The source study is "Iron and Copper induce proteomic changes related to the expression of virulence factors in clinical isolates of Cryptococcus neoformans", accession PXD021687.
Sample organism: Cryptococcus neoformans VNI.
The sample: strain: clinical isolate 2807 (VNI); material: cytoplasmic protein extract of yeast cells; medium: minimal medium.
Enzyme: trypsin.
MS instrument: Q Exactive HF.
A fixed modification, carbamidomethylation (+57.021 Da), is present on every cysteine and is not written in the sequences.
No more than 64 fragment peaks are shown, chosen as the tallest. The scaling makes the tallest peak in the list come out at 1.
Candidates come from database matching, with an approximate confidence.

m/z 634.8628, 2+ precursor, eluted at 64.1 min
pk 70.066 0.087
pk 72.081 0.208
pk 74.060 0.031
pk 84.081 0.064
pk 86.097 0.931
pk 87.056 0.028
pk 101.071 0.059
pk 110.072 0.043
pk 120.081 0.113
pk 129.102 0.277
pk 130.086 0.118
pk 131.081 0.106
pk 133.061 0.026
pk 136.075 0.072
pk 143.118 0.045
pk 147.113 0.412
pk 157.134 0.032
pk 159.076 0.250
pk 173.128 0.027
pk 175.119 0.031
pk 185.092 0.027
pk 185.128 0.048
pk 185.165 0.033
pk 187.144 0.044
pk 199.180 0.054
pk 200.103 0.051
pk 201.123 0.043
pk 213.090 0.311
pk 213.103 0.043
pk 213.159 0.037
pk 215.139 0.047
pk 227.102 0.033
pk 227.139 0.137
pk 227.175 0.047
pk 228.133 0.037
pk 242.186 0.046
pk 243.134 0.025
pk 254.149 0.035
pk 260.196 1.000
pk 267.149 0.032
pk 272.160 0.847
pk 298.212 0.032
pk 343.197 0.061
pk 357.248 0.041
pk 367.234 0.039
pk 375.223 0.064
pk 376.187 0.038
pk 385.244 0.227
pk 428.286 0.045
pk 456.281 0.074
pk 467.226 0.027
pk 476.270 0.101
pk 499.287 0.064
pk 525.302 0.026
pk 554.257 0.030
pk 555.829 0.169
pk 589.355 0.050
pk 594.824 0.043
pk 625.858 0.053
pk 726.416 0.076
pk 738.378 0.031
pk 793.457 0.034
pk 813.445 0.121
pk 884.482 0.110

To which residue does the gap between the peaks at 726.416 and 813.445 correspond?
The step is 87.029; serine (S) has residue mass 87.032 and matches it.

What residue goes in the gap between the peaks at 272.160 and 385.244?
Subtraction gives 113.084, which matches the residue mass of leucine or isoleucine (L/I) (113.084).

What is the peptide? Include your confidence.
* SALLASHLTDLK (0.99)

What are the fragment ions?
260.196 (y2); 86.097 (Imm-L/I); 272.160 (b3); 147.113 (y1); 129.102 (y1-H2O); 159.076 (b2); 385.244 (b4); 555.829 (y10²⁺); 813.445 (y7); 130.086 (y1-NH3); 884.482 (y8); 131.081 (a2); 476.270 (y4); 726.416 (y6); 456.281 (b5); 499.287 (y9²⁺); 375.223 (y3); 84.081 (Imm-K-NH3); 199.180 (int. LL-CO); 625.858 (precursor-H2O²⁺); 589.355 (y5); 185.128 (int. AL); 227.175 (int. LL); 215.139 (int. LT); 242.186 (y2-H2O); 428.286 (a5); 187.144 (int. LT-CO); 110.072 (Imm-H); 357.248 (a4); 367.234 (b4-H2O); 254.149 (b3-H2O); 793.457 (b8); 298.212 (int. ALL); 157.134 (int. AL-CO); 74.060 (Imm-T); 467.226 (int. HLTD); 525.302 (b6-H2O)

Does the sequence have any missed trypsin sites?
No.

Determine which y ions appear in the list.
y1, y2, y3, y4, y5, y6, y7, y8, y9 and y10.

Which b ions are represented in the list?
b2, b3, b4, b5 and b8.